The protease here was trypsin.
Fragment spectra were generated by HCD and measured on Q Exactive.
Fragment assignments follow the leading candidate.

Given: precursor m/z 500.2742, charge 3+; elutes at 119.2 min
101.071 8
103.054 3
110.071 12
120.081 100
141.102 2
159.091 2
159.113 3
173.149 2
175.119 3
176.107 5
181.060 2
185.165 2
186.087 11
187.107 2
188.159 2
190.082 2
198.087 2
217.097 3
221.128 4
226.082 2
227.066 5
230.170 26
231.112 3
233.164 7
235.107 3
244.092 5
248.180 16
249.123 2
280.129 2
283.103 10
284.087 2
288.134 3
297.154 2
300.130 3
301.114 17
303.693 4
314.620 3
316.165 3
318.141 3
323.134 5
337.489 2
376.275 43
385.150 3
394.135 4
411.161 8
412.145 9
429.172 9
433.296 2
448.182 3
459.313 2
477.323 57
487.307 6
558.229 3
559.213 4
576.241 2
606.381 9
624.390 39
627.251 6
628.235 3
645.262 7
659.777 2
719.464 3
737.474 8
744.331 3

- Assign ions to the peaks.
  Imm-F 120.08 | y(2) 477.32 | y(1) 376.28 | y(3) 624.39 | intact tag 230.17 | b(3) 301.11 | int GQ 186.09 | b(3)-H2O 283.10 | b(4) 429.17 | b(4)-NH3 412.15 | y(3)-H2O 606.38 | y(4) 737.47 | b(4)-H2O 411.16 | a(1) 101.07 | b(6)-H2O 645.26 | b(2)-NH3 227.07 | b(2) 244.09 | y(3)-H2O++ 303.69 | b(5)-NH3 559.21 | int FT-CO 221.13 | int SV-CO 159.11 | int DGQF 448.18 | int FT-H2O 231.11 | y(4)-H2O 719.46 | b(5)-H2O 558.23 | b(7)-H2O 744.33 | int FS 235.11 | int FS-H2O 217.10 | y(2)-H2O 459.31 | b(2)-H2O 226.08 | int FT 249.12 | b(5) 576.24 | b(3)-NH3 284.09 | int SV 187.11

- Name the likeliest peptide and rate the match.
  QDGQFSVLFTK[+229.1629]
Reliability: confident, 99%